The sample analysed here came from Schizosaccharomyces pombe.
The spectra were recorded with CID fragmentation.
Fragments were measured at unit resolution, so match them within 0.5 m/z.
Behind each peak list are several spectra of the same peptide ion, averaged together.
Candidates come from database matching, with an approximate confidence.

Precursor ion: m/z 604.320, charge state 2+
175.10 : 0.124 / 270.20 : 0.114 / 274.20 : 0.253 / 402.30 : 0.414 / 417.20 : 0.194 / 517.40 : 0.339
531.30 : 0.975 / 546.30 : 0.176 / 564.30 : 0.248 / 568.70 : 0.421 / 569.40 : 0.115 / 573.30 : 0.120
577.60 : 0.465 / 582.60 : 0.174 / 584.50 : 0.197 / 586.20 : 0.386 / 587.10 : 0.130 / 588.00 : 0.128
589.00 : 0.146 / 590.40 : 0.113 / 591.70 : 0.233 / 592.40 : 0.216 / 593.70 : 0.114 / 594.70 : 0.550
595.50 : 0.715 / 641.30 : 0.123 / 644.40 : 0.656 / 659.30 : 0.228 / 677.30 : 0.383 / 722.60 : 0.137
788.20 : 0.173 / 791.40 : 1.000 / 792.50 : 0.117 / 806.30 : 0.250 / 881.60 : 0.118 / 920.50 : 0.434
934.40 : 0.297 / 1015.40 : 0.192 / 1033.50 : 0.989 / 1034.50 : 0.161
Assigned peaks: 175.10 b2 or y1; 270.20 b3-H2O; 274.20 y2; 402.30 y3; 417.20 b4; 517.40 y8^2; 531.30 y4; 546.30 b5-H2O; 564.30 b5; 595.50 precursor-H2O^2; 644.40 y5; 659.30 b6-H2O; 677.30 b6; 791.40 y6; 792.50 y6 isotope; 806.30 b7; 920.50 y7; 934.40 b8; 1033.50 y8 or b9
Peptide: SSLEFLEQVR - almost certain
Mods: none; Chemical formula: C53H86N14O18; Protein: Probable nucleolar GTP-binding protein 1 (nog1, O94659); Taxon: Schizosaccharomyces pombe; Order not shown by the fragments: V9-R10